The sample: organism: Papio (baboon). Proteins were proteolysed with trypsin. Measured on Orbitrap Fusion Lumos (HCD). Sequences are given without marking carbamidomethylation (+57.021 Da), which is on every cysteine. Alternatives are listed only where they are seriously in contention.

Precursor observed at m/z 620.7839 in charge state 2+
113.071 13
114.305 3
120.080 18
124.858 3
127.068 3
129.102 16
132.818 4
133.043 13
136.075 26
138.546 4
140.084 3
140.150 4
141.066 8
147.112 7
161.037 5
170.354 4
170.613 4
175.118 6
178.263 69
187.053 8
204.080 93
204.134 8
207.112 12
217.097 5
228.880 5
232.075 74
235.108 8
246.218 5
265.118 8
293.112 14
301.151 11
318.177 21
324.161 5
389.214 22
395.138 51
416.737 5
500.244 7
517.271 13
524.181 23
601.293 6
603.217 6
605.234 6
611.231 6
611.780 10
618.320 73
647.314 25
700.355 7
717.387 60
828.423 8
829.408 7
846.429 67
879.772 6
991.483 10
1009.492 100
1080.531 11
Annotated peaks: y9 1009.492, a2 204.080, b2 232.075, y6 618.320, y8 846.429, y7 717.387, b3 395.138, immonium Y 136.075, b4 524.181, y4 389.214, y3 318.177, y1-18 129.102, internal YE 293.112, a1 133.043, y5 517.271, internal AY-28 207.112, y3-17 301.151, y10 1080.531, precursor-18(2+) 611.780, y9-18 991.483, internal AY 235.108, y8-18 828.423, y2 204.134, internal YE-28 265.118, y8-17 829.408, y5-17 500.244, y7-17 700.355, y1 147.112, y6-17 601.293, b5-18 605.234
Plausible peptides:
1. CAYEVTQANGK, probability 0.99
Bonds covered: 10 of 10 | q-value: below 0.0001 | Protein: Syntaxin-binding protein 1 (STXBP1, A0A096P203) | Protein positions: 552-562 | Measured neutral mass: 1239.553 Da | Order taken from the database: none